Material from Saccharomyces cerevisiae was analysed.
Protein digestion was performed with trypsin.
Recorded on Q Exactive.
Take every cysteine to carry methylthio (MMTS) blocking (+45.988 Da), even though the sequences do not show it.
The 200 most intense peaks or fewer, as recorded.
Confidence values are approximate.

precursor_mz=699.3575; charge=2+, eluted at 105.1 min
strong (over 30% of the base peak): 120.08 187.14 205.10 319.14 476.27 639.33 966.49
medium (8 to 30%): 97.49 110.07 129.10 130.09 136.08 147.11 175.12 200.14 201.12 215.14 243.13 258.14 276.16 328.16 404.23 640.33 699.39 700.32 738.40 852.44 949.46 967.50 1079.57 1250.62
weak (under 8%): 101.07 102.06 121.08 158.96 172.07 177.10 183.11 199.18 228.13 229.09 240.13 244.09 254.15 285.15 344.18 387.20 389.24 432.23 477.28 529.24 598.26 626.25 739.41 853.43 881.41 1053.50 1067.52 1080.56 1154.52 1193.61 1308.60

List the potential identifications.
FGNLNNVYSLEK
Probability correct: 99%

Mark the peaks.
120.08: immonium F; 966.49: y8; 319.14: b3; 639.33: y5; 476.27: y4; 205.10: b2; 147.11: y1; 129.10: y1-H2O; 738.40: y6; 276.16: y2; 852.44: y7; 215.14: int LE-CO; 967.50: y8 M+1; 258.14: y2-H2O; 136.08: immonium Y; 1079.57: y9; 200.14: int NL-CO; 130.09: y1-NH3; 243.13: int LE; 640.33: y5 M+1; 201.12: int SL; 404.23: a4; 949.46: y8-NH3; 1250.62: y11; 328.16: int NNV; 389.24: y3; 739.41: y6 M+1; 1080.56: y9 M+1; 121.08: immonium F M+1; 228.13: int NL; 229.09: int NN; 853.43: y7 M+1; 183.11: int SL-H2O; 102.06: immonium E; 172.07: int GN; 477.28: y4 M+1; 432.23: b4; 529.24: b5-NH3; 1193.61: y10; 177.10: a2; 285.15: int GNL